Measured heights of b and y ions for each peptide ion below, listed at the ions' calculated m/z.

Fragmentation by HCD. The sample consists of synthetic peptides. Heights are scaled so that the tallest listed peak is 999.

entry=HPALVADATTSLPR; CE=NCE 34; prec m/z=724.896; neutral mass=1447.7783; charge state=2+
peak 235.119 I=999 b_2
peak 931.484 I=539 y_9
peak 745.420 I=490 y_7
peak 1143.637 I=490 y_11
peak 1214.674 I=490 y_12
peak 1030.553 I=400 y_10
peak 1311.727 I=310 y_13
peak 860.447 I=230 y_8
peak 175.119 I=200 y_1
peak 272.172 I=110 y_2
peak 674.383 I=90 y_6
peak 306.156 I=80 b_3
peak 419.240 I=80 b_4
peak 656.367 I=70 y_13^2+
peak 472.288 I=60 y_4
peak 518.309 I=50 b_5
peak 573.336 I=50 y_5
peak 385.256 I=30 y_3
peak 704.373 I=20 b_7
peak 775.410 I=20 b_8
peak 589.346 I=10 b_6

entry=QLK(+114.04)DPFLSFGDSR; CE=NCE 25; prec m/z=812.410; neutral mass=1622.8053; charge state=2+
peak 1025.505 I=999 y_9
peak 668.300 I=509 y_6
peak 1140.532 I=430 y_10
peak 262.151 I=290 y_2
peak 781.384 I=230 y_7
peak 484.288 I=200 b_3
peak 691.839 I=180 y_11^2+
peak 599.315 I=160 b_4
peak 1382.670 I=160 y_11
peak 434.199 I=130 y_4
peak 242.150 I=60 b_2
peak 928.452 I=60 y_8
peak 748.381 I=50 y_12^2+
peak 956.520 I=40 b_7
peak 175.119 I=30 y_1
peak 377.178 I=30 y_3
peak 513.256 I=20 y_9^2+
peak 1043.552 I=20 b_8
peak 1362.669 I=20 b_11

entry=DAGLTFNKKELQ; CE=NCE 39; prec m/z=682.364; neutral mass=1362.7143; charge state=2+
peak 244.093 I=999 b_3
peak 187.071 I=569 b_2
peak 147.076 I=470 y_1
peak 260.160 I=150 y_2
peak 517.298 I=150 y_4
peak 357.177 I=70 b_4
peak 645.393 I=70 y_5
peak 759.436 I=70 y_6
peak 458.225 I=50 b_5
peak 504.280 I=50 y_8^2+
peak 906.504 I=50 y_7
peak 1007.552 I=50 y_8
peak 453.756 I=30 y_7^2+
peak 1104.568 I=20 b_10
peak 589.332 I=10 y_10^2+

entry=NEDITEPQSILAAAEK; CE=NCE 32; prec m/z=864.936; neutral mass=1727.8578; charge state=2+
peak 1027.578 I=999 y_10
peak 359.120 I=789 b_3
peak 244.093 I=609 b_2
peak 1257.668 I=380 y_12
peak 602.351 I=180 y_6
peak 1156.621 I=150 y_11
peak 489.267 I=140 y_5
peak 418.230 I=110 y_4
peak 802.467 I=90 y_8
peak 347.193 I=80 y_3
peak 472.204 I=80 b_4
peak 514.293 I=60 y_10^2+
peak 1370.753 I=60 y_13
peak 1485.780 I=60 y_14
peak 573.251 I=50 b_5
peak 715.435 I=40 y_7
peak 147.113 I=30 y_1
peak 276.155 I=30 y_2
peak 702.294 I=30 b_6
peak 930.525 I=20 y_9

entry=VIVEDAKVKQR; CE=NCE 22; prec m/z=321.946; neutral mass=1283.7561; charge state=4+
peak 487.275 I=999 y_8^2+
peak 536.809 I=420 y_9^2+
peak 422.754 I=390 y_7^2+
peak 358.208 I=300 y_9^3+
peak 365.240 I=180 y_6^2+
peak 243.829 I=140 y_6^3+
peak 213.160 I=110 b_2
peak 395.903 I=70 y_10^3+
peak 530.341 I=70 y_4
peak 329.722 I=50 y_5^2+
peak 431.272 I=50 y_3
peak 175.119 I=30 y_1
peak 303.178 I=30 y_2
peak 265.674 I=20 y_4^2+
peak 658.436 I=20 y_5
peak 312.228 I=10 b_3

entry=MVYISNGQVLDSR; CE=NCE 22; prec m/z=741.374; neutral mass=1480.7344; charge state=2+
peak 975.485 I=999 y_9
peak 626.320 I=599 y_11^2+
peak 394.180 I=569 b_3
peak 1088.569 I=320 y_10
peak 231.116 I=310 b_2
peak 1251.633 I=290 y_11
peak 888.453 I=240 y_8
peak 774.410 I=200 y_7
peak 507.264 I=190 b_4
peak 377.178 I=160 y_3
peak 490.262 I=150 y_4
peak 262.151 I=130 y_2
peak 589.330 I=100 y_5
peak 594.296 I=80 b_5
peak 717.389 I=50 y_6
peak 992.487 I=50 b_9
peak 1105.571 I=50 b_10
peak 675.854 I=40 y_12^2+
peak 893.419 I=40 b_8
peak 488.246 I=30 y_9^2+
peak 544.788 I=30 y_10^2+
peak 708.339 I=30 b_6
peak 1220.598 I=30 b_11
peak 175.119 I=20 y_1
peak 765.360 I=10 b_7

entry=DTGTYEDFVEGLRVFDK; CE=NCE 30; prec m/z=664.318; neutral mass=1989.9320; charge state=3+
peak 887.936 I=999 y_15^2+
peak 808.901 I=699 y_13^2+
peak 727.370 I=430 y_12^2+
peak 662.848 I=260 y_11^2+
peak 859.425 I=250 y_14^2+
peak 217.082 I=210 b_2
peak 963.526 I=160 y_8
peak 605.335 I=120 y_10^2+
peak 834.483 I=120 y_7
peak 147.113 I=100 y_1
peak 1062.594 I=80 y_9
peak 262.140 I=50 y_2
peak 375.151 I=50 b_4
peak 1209.663 I=50 y_10
peak 531.801 I=40 y_9^2+
peak 1324.690 I=30 y_11
peak 409.208 I=20 y_3
peak 1453.732 I=20 y_12
peak 274.103 I=10 b_3
peak 508.277 I=10 y_4

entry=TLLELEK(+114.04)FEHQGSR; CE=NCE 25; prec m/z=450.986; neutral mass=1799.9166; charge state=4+
peak 672.836 I=999 y_10^2+
peak 529.602 I=779 y_12^3+
peak 215.139 I=559 b_2
peak 737.358 I=539 y_11^2+
peak 551.773 I=310 y_8^2+
peak 616.294 I=300 y_9^2+
peak 430.704 I=160 y_7^2+
peak 448.893 I=140 y_10^3+
peak 447.231 I=90 y_4
peak 567.297 I=90 y_13^3+
peak 319.172 I=60 y_3
peak 457.266 I=60 b_4
peak 584.290 I=60 y_5
peak 860.401 I=50 y_7
peak 292.649 I=40 y_5^2+
peak 793.900 I=40 y_12^2+
peak 328.223 I=30 b_3
peak 357.170 I=30 y_6^2+
peak 368.184 I=30 y_8^3+
peak 411.199 I=30 y_9^3+
peak 713.333 I=30 y_6
peak 570.350 I=20 b_5
peak 224.119 I=10 y_4^2+

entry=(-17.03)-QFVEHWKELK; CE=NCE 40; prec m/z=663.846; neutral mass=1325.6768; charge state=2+
peak 147.113 I=999 y_1
peak 624.278 I=969 b_5
peak 260.197 I=649 y_2
peak 517.334 I=320 y_4
peak 703.414 I=300 y_5
peak 358.176 I=250 b_3
peak 389.239 I=220 y_3
peak 810.357 I=190 b_6
peak 840.473 I=150 y_6
peak 420.740 I=140 y_6^2+
peak 938.452 I=120 b_7
peak 1067.495 I=110 b_8
peak 259.108 I=80 b_2
peak 534.251 I=80 b_8^2+
peak 969.515 I=60 y_7
peak 1180.579 I=40 b_9
peak 485.261 I=30 y_7^2+
peak 487.219 I=30 b_4
peak 590.793 I=20 b_9^2+

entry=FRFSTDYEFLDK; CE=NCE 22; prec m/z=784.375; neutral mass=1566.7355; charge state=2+
peak 754.352 I=999 b_6
peak 814.398 I=799 y_6
peak 262.140 I=739 y_2
peak 147.113 I=599 y_1
peak 1421.637 I=579 b_11
peak 1046.458 I=539 b_8
peak 1306.610 I=500 b_10
peak 522.292 I=480 y_4
peak 1193.526 I=310 b_9
peak 375.224 I=280 y_3
peak 304.177 I=190 b_2
peak 1264.573 I=180 y_10
peak 917.415 I=140 b_7
peak 597.267 I=130 b_9^2+
peak 711.322 I=120 b_11^2+
peak 523.733 I=90 b_8^2+
peak 651.335 I=60 y_5
peak 653.809 I=50 b_10^2+
peak 1030.473 I=50 y_8

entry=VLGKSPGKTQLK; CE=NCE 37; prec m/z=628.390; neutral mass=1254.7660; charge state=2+
peak 771.472 I=999 y_7
peak 858.504 I=689 y_8
peak 1043.621 I=410 y_10
peak 485.308 I=250 b_5
peak 489.303 I=200 y_4
peak 522.314 I=200 y_10^2+
peak 147.113 I=190 y_1
peak 213.160 I=190 b_2
peak 386.240 I=170 y_7^2+
peak 578.856 I=150 y_11^2+
peak 674.420 I=120 y_6
peak 493.803 I=100 y_9^2+
peak 260.197 I=90 y_2
peak 429.756 I=90 y_8^2+
peak 398.276 I=80 b_4

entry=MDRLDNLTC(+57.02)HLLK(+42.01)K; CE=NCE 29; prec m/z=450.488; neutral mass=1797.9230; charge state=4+
peak 556.635 I=999 y_13^3+
peak 471.266 I=430 y_7^2+
peak 430.302 I=240 y_3
peak 543.386 I=240 y_4
peak 745.330 I=240 b_6
peak 680.445 I=230 y_5
peak 420.742 I=210 y_6^2+
peak 317.218 I=190 y_2
peak 340.726 I=160 y_5^2+
peak 518.292 I=150 y_12^3+
peak 631.287 I=140 b_5
peak 527.807 I=130 y_8^2+
peak 147.113 I=120 y_1
peak 840.476 I=100 y_6
peak 941.524 I=70 y_7
peak 403.176 I=60 b_3
peak 584.829 I=60 y_9^2+
peak 516.260 I=40 b_4
peak 316.147 I=30 b_5^2+
peak 642.342 I=30 y_10^2+
peak 247.075 I=10 b_2
peak 373.169 I=10 b_6^2+
peak 698.884 I=10 y_11^2+

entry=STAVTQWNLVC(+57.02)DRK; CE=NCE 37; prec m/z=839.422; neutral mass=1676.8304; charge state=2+
peak 1090.546 I=999 y_8
peak 260.124 I=863 b_3
peak 1319.652 I=818 y_10
peak 303.214 I=772 y_2
peak 904.467 I=659 y_7
peak 578.271 I=500 y_4
peak 677.340 I=500 y_5
peak 1218.605 I=454 y_9
peak 790.424 I=363 y_6
peak 189.087 I=272 b_2
peak 359.193 I=250 b_4
peak 460.240 I=136 b_5
peak 660.330 I=136 y_10^2+
peak 418.241 I=114 y_3
peak 1418.721 I=114 y_11
peak 888.421 I=91 b_8
peak 1489.758 I=68 y_12
peak 774.378 I=45 b_7
peak 147.113 I=23 y_1
peak 1260.604 I=23 b_11